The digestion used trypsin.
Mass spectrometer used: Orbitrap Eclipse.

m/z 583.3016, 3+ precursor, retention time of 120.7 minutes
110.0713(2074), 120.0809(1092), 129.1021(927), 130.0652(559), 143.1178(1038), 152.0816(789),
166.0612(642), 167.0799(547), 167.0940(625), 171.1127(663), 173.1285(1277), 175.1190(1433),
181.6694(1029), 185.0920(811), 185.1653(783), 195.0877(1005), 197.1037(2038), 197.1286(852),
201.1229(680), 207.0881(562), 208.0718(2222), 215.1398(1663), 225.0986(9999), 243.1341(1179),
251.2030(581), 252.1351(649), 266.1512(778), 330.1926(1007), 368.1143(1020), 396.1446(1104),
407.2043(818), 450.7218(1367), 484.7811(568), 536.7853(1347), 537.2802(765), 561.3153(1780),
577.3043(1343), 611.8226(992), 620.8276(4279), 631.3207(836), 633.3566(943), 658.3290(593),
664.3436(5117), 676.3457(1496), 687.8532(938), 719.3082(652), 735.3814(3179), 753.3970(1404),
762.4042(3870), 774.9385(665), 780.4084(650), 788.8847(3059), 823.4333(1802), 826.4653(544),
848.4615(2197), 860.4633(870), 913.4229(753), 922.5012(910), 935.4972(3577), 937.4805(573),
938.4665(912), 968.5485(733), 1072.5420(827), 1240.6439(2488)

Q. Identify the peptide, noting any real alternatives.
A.
- SHPSVPAHSIAPAYTGR | high

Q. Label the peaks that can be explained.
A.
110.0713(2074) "Imm-H", 120.0809(1092) "unassigned", 129.1021(927) "unassigned", 130.0652(559) "unassigned", 143.1178(1038) "unassigned", 152.0816(789) "unassigned",
166.0612(642) "unassigned", 167.0799(547) "unassigned", 167.0940(625) "unassigned", 171.1127(663) "unassigned", 173.1285(1277) "internal SI-CO", 175.1190(1433) "y1+",
181.6694(1029) "unassigned", 185.0920(811) "internal PS", 185.1653(783) "unassigned", 195.0877(1005) "unassigned", 197.1037(2038) "a2+", 197.1286(852) "internal VP",
201.1229(680) "internal SI", 207.0881(562) "b2-H2O+", 208.0718(2222) "unassigned", 215.1398(1663) "unassigned", 225.0986(9999) "b2+", 243.1341(1179) "unassigned",
251.2030(581) "unassigned", 252.1351(649) "unassigned", 266.1512(778) "unassigned", 330.1926(1007) "unassigned", 368.1143(1020) "unassigned", 396.1446(1104) "unassigned",
407.2043(818) "b8++", 450.7218(1367) "b9++", 484.7811(568) "unassigned", 536.7853(1347) "y10++", 537.2802(765) "unassigned", 561.3153(1780) "unassigned",
577.3043(1343) "precursor-H2O+++", 611.8226(992) "y12-H2O++", 620.8276(4279) "y12++", 631.3207(836) "unassigned", 633.3566(943) "unassigned", 658.3290(593) "b7-H2O+",
664.3436(5117) "y6+", 676.3457(1496) "b7+", 687.8532(938) "unassigned", 719.3082(652) "unassigned", 735.3814(3179) "y7+", 753.3970(1404) "y15-H2O++",
762.4042(3870) "y15++", 774.9385(665) "unassigned", 780.4084(650) "unassigned", 788.8847(3059) "unassigned", 823.4333(1802) "unassigned", 826.4653(544) "unassigned",
848.4615(2197) "y8+", 860.4633(870) "unassigned", 913.4229(753) "unassigned", 922.5012(910) "unassigned", 935.4972(3577) "y9+", 937.4805(573) "unassigned",
938.4665(912) "unassigned", 968.5485(733) "unassigned", 1072.5420(827) "unassigned", 1240.6439(2488) "y12+"

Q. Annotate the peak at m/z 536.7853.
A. m/z 536.7853 = y10++; the last 10 residues (HSIAPAYTGR), charge 2+.

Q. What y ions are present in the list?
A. y1, y6, y7, y8, y9, y10, y12 and y15.

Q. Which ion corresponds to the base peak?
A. m/z 225.0986 = b2+; the first 2 residues (SH), charge 1+.

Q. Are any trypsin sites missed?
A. Missed sites: 0.